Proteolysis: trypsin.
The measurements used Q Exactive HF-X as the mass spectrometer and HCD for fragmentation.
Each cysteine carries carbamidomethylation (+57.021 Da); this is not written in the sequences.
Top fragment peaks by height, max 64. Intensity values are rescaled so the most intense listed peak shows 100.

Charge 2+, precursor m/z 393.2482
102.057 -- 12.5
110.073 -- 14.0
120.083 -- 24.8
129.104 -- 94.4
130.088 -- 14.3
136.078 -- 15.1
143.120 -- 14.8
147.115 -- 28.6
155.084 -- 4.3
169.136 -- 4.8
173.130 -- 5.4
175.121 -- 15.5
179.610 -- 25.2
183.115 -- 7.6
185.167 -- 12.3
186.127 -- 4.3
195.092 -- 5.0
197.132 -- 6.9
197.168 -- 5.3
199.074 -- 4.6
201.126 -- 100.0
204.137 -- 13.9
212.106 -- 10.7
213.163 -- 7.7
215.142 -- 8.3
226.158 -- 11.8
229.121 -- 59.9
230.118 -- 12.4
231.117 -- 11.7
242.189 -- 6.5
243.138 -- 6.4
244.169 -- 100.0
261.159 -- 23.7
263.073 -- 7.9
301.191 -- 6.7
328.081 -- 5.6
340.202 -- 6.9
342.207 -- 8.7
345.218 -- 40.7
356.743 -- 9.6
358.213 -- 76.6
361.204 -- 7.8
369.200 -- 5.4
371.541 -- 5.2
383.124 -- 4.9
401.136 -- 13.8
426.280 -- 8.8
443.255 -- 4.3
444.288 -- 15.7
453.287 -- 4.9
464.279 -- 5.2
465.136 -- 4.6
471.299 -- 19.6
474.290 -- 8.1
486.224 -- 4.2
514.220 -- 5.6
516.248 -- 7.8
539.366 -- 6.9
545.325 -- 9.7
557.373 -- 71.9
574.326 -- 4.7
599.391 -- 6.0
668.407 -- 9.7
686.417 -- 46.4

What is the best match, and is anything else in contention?
VEIVTPK (0.99)

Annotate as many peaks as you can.
- 102.057: immonium E
- 129.104: y1-H2O
- 130.088: y1-NH3
- 147.115: y1
- 185.167: int(IV-CO)
- 201.126: a2
- 213.163: int(IV)
- 215.142: int(EI-CO)
- 226.158: y2-H2O
- 229.121: b2
- 243.138: int(EI)
- 244.169: y2
- 342.207: b3
- 345.218: y3
- 426.280: y4-H2O
- 443.255: int(EIVT)
- 444.288: y4
- 539.366: y5-H2O
- 557.373: y5
- 668.407: y6-H2O
- 686.417: y6
Probable co-eluting peptide: M(ox)DSDLKLPGGK/3 at m/z 392.87, with y2 204.137, y3 261.159, b2 263.073, y4 358.213, b4 465.136, y5 471.299, y6 599.391